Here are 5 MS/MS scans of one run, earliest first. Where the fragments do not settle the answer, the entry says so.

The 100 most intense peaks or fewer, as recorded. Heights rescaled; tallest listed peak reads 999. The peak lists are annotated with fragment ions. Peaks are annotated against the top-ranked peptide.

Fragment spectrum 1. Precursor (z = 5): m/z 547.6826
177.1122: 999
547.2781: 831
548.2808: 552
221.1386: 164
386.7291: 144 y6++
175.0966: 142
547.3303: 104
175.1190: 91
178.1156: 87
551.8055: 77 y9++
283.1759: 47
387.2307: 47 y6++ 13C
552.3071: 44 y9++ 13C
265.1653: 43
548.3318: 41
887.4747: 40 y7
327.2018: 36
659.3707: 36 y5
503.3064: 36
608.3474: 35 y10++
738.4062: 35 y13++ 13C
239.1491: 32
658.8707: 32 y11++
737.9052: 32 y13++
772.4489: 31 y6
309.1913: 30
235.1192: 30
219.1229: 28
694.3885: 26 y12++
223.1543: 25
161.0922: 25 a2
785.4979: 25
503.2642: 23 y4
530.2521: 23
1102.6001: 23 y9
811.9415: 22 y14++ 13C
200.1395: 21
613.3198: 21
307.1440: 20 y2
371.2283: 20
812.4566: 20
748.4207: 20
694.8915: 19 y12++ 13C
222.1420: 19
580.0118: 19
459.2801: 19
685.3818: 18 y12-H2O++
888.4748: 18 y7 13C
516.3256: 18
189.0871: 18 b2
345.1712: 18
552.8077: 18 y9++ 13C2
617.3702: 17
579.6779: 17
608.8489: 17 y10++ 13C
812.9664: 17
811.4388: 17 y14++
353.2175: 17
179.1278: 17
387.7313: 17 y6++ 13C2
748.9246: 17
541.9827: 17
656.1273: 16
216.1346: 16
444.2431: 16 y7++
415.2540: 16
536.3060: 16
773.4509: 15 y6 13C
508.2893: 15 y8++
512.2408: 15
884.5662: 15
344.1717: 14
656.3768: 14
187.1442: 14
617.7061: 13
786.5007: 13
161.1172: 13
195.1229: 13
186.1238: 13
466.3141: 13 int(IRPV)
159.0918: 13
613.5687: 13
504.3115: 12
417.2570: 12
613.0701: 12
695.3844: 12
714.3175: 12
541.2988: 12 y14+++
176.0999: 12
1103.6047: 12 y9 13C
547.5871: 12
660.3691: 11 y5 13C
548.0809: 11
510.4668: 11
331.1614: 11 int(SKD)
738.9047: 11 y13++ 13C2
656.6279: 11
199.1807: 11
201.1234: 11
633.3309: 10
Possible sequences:
1) STPHGKQVM(ox)MFSATLSKDIRPVC(cam)K (0.50)
2) STPHGKQVMM(ox)FSATLSKDIRPVC(cam)K (0.50)
The site of the modification is ambiguous.

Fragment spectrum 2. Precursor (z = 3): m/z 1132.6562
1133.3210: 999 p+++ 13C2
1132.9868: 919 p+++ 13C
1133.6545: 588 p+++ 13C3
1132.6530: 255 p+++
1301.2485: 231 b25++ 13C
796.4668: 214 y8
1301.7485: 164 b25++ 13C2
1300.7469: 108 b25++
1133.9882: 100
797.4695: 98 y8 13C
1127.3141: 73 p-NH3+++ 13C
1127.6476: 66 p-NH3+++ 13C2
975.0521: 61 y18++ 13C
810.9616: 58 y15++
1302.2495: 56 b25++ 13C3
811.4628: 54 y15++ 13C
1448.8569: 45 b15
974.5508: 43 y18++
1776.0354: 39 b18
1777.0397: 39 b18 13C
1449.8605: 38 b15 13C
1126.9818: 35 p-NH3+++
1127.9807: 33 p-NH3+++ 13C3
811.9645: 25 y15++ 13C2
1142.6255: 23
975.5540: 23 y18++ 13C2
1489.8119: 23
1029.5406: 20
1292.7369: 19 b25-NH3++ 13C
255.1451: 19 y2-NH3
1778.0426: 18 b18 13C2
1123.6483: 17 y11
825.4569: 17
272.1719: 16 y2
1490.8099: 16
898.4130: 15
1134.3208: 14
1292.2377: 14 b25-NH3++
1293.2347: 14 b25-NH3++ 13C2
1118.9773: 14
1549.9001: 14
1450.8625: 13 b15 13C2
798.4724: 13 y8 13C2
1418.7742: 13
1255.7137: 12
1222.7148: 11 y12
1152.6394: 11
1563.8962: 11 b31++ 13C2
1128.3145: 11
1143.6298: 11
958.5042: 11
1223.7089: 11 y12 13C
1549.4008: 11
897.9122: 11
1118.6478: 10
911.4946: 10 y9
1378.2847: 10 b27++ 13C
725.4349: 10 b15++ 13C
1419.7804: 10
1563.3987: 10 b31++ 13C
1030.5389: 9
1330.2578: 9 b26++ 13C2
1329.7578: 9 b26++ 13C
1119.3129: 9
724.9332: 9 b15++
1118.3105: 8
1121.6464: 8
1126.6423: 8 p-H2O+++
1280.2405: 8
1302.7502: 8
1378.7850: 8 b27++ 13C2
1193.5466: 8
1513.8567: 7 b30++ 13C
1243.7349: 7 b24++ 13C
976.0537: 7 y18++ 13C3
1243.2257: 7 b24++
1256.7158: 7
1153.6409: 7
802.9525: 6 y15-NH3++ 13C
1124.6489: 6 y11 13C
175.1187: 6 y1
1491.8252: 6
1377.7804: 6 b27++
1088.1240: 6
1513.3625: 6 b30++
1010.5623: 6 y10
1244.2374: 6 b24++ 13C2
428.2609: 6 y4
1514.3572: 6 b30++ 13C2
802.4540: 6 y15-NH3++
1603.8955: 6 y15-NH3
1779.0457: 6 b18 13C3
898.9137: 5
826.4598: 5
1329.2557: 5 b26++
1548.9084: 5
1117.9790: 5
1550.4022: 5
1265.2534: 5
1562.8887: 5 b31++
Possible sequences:
1) ASAGPLKGRLVAIVDVIDQNRVLVDGPLTGVPR (0.99)

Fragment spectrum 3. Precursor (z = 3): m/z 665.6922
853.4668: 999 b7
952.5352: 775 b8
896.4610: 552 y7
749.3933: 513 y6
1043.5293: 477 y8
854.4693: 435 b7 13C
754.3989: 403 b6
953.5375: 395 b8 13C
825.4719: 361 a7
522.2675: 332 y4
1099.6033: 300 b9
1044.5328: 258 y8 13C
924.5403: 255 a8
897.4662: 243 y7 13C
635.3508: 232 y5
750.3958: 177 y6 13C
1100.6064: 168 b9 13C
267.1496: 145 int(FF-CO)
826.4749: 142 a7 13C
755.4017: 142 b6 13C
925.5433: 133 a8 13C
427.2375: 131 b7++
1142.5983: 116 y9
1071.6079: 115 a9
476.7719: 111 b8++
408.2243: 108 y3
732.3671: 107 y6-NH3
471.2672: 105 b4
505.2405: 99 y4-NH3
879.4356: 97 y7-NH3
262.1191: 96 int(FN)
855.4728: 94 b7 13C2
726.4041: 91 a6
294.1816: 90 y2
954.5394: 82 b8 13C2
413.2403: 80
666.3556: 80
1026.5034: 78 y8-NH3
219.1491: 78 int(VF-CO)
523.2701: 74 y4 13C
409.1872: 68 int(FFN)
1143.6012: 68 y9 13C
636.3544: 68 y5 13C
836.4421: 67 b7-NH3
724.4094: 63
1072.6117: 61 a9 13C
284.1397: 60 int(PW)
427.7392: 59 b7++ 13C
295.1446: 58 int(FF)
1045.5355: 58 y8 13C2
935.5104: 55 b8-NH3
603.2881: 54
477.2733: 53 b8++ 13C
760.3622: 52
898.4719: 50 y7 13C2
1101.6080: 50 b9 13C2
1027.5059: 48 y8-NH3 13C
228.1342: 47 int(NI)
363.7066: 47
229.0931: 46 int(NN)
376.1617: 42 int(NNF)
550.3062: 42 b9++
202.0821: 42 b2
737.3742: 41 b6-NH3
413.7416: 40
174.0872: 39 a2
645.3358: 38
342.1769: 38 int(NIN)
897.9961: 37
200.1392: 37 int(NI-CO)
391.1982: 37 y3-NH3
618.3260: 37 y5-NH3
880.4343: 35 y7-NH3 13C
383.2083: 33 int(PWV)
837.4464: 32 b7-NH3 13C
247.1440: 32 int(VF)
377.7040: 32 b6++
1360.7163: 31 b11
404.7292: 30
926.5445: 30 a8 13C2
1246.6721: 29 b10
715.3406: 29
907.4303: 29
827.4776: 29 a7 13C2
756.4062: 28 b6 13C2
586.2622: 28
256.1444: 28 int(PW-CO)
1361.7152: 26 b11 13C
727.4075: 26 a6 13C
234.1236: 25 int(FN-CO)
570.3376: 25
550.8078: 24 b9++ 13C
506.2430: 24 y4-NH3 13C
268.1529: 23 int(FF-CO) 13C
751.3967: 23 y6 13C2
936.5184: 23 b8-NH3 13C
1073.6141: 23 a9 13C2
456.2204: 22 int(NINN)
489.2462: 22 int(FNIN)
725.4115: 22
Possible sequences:
1) NSLRPWVVFFNINNFK (0.99)

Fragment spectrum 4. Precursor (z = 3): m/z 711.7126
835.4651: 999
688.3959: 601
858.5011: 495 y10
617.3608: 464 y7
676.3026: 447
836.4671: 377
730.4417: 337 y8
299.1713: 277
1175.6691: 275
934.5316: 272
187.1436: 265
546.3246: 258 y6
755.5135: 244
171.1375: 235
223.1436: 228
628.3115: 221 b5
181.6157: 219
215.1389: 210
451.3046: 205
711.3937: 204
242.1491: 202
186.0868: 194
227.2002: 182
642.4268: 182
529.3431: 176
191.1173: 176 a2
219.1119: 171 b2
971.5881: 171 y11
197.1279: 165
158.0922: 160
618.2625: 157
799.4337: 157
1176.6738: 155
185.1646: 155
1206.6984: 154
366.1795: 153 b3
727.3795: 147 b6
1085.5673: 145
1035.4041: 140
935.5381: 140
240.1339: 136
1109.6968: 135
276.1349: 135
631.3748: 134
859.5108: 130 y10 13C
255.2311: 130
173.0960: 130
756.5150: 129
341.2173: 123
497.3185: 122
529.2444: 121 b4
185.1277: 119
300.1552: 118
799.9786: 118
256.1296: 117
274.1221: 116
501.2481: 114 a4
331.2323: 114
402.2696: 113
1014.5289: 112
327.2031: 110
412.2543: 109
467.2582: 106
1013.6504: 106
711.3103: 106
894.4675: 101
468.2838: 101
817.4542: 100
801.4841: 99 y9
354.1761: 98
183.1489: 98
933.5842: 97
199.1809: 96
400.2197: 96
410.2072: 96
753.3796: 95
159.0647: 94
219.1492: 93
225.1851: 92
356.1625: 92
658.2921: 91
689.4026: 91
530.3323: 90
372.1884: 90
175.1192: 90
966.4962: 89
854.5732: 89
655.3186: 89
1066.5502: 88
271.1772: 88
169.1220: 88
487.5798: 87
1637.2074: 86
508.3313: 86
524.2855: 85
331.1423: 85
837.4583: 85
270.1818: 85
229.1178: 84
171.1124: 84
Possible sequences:
1) AFFYVVFQC(cam)LGAIAGTAAVK (0.99)

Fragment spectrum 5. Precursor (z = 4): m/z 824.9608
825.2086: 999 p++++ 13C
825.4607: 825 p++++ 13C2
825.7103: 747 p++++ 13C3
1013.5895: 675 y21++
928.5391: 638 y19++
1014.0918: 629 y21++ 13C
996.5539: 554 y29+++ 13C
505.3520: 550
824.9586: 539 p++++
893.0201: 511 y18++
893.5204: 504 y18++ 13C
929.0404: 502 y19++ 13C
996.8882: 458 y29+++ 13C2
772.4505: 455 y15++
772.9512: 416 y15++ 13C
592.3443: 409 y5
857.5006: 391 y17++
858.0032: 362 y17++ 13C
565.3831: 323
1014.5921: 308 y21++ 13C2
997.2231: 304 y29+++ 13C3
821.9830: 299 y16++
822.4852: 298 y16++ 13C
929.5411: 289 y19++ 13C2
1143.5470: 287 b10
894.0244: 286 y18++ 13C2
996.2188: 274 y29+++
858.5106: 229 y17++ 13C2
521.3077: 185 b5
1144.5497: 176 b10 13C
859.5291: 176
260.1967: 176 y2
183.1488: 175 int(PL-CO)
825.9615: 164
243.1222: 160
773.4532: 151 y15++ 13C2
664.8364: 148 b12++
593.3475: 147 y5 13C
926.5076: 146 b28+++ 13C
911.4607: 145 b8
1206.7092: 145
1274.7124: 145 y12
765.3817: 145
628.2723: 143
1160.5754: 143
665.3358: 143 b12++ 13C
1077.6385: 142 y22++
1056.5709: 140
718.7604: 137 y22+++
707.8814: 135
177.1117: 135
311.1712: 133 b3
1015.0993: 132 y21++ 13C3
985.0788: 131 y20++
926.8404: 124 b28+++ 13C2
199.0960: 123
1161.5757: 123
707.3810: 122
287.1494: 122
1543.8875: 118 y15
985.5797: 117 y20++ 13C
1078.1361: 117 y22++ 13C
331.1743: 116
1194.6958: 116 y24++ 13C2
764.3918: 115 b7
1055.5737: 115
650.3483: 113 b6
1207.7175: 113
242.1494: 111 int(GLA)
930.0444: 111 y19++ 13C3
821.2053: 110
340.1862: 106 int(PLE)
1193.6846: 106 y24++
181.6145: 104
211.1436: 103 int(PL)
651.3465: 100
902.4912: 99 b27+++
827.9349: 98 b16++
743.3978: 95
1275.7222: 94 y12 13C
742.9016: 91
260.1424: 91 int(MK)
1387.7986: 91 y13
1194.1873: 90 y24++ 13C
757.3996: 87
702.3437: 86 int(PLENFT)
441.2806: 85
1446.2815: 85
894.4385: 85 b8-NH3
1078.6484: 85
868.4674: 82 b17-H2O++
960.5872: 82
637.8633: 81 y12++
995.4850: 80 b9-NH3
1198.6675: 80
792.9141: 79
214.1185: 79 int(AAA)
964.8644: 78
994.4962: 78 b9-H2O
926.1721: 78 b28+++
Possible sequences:
1) (pyro)-QAKPLENFTMKGLAAAVGVLGVARLADANFLK (0.99)

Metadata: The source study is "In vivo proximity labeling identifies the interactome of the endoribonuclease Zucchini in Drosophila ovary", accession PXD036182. Origin (species): Drosophila melanogaster. Conditions of this sample: material: ovary; genotype: transgenic Zucchini-TurboID; treatment: bait: Zucchini-TurboID; extract: streptavidin-enriched biotinylated peptides. Digestion was done with trypsin. Acquired on Orbitrap Eclipse with HCD.